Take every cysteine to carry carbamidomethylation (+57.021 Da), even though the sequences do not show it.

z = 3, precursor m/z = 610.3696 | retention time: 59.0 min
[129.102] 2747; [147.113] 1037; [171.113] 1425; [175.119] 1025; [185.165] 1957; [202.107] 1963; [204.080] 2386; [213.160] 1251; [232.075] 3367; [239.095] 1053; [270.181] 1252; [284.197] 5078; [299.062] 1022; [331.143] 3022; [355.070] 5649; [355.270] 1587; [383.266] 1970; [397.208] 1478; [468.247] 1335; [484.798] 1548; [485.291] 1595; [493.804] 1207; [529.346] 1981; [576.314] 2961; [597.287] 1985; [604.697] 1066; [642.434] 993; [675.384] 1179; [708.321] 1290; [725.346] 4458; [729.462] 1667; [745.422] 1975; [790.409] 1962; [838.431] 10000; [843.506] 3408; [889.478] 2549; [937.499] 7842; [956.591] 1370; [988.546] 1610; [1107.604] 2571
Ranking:
1. RLSLSTSKLNSLAIGLR | 90%
Modifications: none
Molecular formula: C79H145N25O24
Monoisotopic mass: 1828.0894 Da
Mass error: -1.3 ppm
Matched intensity: 19%
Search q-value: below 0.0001
Protein match: Delta-1-pyrroline-5-carboxylate synthase (Aldh18a1, Q9Z110)
Residues the ladder does not order: R1-S7, A13-L16
Matched peaks: {"y1": 175.119, "y5": 529.346, "y6": 642.434, "y7": 729.462, "y8": 843.506, "y9": 956.591, "b7": 745.422, "b9(2+)": 493.804, "b9-18(2+)": 484.798, "b9-17(2+)": 485.291, "precursor-17(3+)": 604.697}
Likely also present: LGIVLQEASYK/2 at m/z 610.85, with y1 147.113, b2 171.113, b3 284.197, b4 383.266, y3 397.208, y4 468.247, y5 597.287, y6 725.346, y7 838.431, y8 937.499, y10 1107.604

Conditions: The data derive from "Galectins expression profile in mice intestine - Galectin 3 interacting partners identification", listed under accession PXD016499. The sample originates from Mus musculus. Sample conditions: strain: C57BL/6; material: jejunum enterocytes. The digestion used trypsin. Fragmentation method: HCD.